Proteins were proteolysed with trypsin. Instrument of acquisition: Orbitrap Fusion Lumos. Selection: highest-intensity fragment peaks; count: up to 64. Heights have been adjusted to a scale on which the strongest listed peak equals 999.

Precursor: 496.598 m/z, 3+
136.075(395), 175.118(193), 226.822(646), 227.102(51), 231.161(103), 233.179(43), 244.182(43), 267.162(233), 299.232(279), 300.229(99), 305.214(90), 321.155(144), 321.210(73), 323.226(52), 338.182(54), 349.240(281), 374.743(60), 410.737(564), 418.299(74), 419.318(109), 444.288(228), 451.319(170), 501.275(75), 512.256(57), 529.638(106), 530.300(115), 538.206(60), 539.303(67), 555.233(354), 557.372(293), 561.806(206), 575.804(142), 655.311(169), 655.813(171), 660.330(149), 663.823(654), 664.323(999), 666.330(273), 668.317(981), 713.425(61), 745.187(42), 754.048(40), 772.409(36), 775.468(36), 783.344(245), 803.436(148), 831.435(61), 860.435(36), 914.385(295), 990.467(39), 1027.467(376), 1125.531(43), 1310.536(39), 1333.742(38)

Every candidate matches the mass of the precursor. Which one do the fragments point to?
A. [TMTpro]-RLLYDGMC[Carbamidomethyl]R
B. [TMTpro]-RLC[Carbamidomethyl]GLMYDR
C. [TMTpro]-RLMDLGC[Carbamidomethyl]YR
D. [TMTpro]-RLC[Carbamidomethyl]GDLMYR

Option C, [TMTpro]-RLMDLGC[Carbamidomethyl]YR. Matched b and y ions stand at 4 for A, 4 for B, 10 for C and 6 for D.

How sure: confident
Assignments: 136.075 imm(Y), 175.118 y1, 231.161 b1^2, 305.214 intact tag, 321.155 y2-NH3, 338.182 y2, 410.737 b4^2, 538.206 y4-NH3, 555.233 y4, 557.372 b2-NH3, 575.804 b7^2, 668.317 y5, 783.344 y6, 803.436 b4-NH3, 914.385 y7, 1027.467 y8